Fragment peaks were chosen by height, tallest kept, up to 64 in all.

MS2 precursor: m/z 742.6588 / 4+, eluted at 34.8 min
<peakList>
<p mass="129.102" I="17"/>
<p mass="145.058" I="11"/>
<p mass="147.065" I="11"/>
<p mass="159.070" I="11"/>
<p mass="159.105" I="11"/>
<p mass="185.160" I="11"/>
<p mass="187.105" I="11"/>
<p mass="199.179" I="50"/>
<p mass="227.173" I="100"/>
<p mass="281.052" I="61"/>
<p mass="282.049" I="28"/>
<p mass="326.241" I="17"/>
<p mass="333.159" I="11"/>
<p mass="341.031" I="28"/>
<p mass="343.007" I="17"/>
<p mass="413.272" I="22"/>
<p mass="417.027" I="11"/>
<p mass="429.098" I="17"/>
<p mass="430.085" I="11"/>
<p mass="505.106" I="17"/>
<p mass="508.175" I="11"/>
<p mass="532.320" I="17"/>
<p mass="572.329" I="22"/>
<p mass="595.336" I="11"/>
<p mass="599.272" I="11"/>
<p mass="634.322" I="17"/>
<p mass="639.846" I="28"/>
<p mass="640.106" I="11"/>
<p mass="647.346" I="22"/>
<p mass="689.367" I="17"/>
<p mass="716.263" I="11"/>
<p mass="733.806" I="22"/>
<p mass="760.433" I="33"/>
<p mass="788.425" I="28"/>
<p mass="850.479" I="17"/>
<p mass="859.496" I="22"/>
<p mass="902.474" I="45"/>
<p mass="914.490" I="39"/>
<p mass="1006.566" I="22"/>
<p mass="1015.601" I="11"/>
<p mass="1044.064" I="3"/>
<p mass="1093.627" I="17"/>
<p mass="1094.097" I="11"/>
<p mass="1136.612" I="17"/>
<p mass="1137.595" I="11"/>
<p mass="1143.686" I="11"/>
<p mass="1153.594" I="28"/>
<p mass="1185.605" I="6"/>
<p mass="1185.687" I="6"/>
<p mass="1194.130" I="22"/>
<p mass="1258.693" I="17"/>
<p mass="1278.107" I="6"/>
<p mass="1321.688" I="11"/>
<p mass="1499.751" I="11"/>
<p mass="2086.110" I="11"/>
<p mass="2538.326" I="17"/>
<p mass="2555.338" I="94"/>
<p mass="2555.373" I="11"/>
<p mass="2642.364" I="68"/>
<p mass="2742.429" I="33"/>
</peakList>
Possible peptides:
  LLVSPADSVEEKLQSLDKINVGGITWR (confidence 90%)
Mods: none; Chemical formula: C132H219N35O42; Calculated mass: 2966.6077 Da; Precursor error: -0.5 ppm; Measured neutral mass: 2966.606 Da
What each peak is:
199.18 a2
227.17 b2
326.24 b3
413.27 b4
572.33 y10^2+
689.37 y6
760.43 b21^3+
788.43 y7
850.48 y15^2+
902.47 y8
914.49 y25^3+
1136.61 y20^2+
1143.69 y10
1185.61 y21-NH3^2+
1194.13 y21^2+
1258.69 y11
1321.69 y24^2+
2086.11 y18
2538.33 y23-NH3
2555.34 y23
2642.36 y24
Likely interfering peptide: AFNM(ox)FVLDPIFR, 2+, precursor 743.38. Ions: y4 532.32, y5 647.35, y7 859.50, y8 1006.57, y9 1153.59

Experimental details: The sample: organism: Schwanniomyces etchellsii; strain: CECT 11406; material: yeast cells. Peptides were produced with trypsin as the protease. The instrument used was TripleTOF 6600+.